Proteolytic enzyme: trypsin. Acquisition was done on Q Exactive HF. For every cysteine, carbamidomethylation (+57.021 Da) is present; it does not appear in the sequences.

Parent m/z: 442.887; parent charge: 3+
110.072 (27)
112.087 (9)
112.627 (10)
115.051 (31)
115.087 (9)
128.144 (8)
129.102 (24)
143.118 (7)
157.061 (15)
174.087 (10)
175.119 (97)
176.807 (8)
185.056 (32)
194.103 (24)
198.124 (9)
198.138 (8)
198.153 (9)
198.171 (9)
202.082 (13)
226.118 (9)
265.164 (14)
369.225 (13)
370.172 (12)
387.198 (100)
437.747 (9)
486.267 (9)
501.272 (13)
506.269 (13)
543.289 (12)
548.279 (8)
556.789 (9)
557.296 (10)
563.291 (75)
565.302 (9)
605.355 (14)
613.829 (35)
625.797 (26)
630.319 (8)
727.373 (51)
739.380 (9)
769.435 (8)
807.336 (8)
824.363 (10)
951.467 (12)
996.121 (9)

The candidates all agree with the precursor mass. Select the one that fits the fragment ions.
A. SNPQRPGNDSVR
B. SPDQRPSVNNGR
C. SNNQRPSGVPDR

C. b and y ions with a match: 3 for A, 1 for B and 10 for C.

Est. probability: 0.99
Fragment annotation:
112.087 → imm R-NH3
174.087 → a(2)
175.119 → y(1)
185.056 → b(2)-NH3
194.103 → y(3)²⁺
202.082 → b(2)
370.172 → y(3)-NH3
387.198 → y(3)
486.267 → y(4)
506.269 → y(9)²⁺
543.289 → y(5)
563.291 → y(10)²⁺
630.319 → y(6)
727.373 → y(7)
824.363 → b(8)-NH3